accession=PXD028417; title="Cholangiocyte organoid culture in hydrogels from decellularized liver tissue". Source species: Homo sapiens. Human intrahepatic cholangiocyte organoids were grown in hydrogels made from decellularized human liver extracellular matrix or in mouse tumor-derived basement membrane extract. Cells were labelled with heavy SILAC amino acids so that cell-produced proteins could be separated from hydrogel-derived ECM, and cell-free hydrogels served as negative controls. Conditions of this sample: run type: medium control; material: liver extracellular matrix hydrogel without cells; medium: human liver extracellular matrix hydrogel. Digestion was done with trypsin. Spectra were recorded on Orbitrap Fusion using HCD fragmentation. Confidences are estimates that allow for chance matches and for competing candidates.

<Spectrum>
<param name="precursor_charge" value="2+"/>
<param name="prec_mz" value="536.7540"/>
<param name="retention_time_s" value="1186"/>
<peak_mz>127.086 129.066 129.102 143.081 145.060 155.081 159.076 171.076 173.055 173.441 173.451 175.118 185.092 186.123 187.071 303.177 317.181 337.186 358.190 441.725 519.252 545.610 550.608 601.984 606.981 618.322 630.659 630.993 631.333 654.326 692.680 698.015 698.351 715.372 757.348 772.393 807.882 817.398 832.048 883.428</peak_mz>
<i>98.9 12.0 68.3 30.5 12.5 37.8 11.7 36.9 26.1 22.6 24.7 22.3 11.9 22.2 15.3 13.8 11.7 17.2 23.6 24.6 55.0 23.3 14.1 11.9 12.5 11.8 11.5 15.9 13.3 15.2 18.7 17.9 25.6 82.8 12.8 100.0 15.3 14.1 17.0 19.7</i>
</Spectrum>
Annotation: 145.060 a_2, 173.055 b_2, 187.071 y_2-H2O, 358.190 y_7++, 441.725 y_9-H2O++, 519.252 y_5, 618.322 y_6, 698.351 y_7-NH3, 715.372 y_7, 772.393 y_8, 883.428 y_9-NH3
Leading candidate: GDQGPVGRTGE
Certainty: almost certain, 99%
Modified residues: none; Elemental formula: C42H69N15O18; Error: -1.0 ppm; Share of listed intensity explained: 38%; Bond coverage: 5 of 10; From protein: Collagen alpha-2(I) chain (COL1A2, P08123); Protein's organism: Homo sapiens; Neutral mass: 1071.493 Da; Termini: one end was not made by the enzyme; Order not shown by the fragments: G1-D2, G7-E11